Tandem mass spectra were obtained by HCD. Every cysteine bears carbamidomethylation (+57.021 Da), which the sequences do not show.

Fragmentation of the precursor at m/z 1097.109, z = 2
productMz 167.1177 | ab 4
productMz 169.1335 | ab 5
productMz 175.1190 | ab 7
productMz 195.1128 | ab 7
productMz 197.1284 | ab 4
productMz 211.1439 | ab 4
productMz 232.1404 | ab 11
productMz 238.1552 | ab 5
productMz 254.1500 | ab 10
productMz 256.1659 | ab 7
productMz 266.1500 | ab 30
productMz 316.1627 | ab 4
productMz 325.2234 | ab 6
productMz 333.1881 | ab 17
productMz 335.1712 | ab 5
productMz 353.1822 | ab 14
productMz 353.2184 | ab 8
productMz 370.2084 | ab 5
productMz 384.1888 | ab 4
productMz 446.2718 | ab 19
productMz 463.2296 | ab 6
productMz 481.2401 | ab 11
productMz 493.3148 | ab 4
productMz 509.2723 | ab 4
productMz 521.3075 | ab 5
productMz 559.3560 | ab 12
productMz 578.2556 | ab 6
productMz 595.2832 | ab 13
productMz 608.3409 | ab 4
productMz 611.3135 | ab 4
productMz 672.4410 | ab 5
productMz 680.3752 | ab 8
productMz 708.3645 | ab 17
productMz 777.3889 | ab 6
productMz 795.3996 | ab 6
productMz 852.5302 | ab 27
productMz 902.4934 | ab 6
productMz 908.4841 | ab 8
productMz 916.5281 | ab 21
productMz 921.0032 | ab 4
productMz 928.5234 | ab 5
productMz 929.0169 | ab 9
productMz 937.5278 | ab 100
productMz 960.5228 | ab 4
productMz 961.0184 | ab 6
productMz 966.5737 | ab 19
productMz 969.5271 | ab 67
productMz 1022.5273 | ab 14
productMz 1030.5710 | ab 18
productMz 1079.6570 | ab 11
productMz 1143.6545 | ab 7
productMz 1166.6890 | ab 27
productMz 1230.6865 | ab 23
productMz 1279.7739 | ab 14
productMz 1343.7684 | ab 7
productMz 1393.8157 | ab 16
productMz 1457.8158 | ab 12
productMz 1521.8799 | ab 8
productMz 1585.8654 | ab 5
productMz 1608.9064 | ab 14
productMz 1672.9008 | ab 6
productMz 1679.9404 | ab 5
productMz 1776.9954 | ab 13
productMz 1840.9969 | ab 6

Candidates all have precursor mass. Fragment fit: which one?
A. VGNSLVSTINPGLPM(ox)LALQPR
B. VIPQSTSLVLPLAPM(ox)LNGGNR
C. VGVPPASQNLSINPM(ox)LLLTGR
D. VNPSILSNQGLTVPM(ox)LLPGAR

It's C: VGVPPASQNLSINPM(ox)LLLTGR.

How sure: near certain
Fragment assignments: y18-CH4SO(2+) 937.5278, y18(2+) 969.5271, int PPA 266.1500, y8-CH4SO 852.5302, y11-CH4SO 1166.6890, y11 1230.6865, y8 916.5281, y4 446.2718, y9-CH4SO 966.5737, y9 1030.5710, y3 333.1881, y13-CH4SO 1393.8157, int PPAS 353.1822, y15-CH4SO 1608.9064, y12-CH4SO 1279.7739, y17-CH4SO 1776.9954, int PPASQN 595.2832, y13 1457.8158, y5 559.3560, int PPASQ 481.2401, y2 232.1404, y10-CH4SO 1079.6570, int GVP 254.1500, y14-CH4SO 1521.8799, b4 353.2184, y1 175.1190, y12 1343.7684, y10 1143.6545, b3 256.1659, y15 1672.9008, y17 1840.9969, y18-NH3(2+) 961.0184, a4 325.2234, y16-CH4SO 1679.9404, b3-H2O 238.1552, b6 521.3075, y6 672.4410, y14 1585.8654, b7 608.3409, int PASQNL 611.3135, int PASQ 384.1888, y3-NH3 316.1627, y17(2+) 921.0032, y18-H2O(2+) 960.5228, a6 493.3148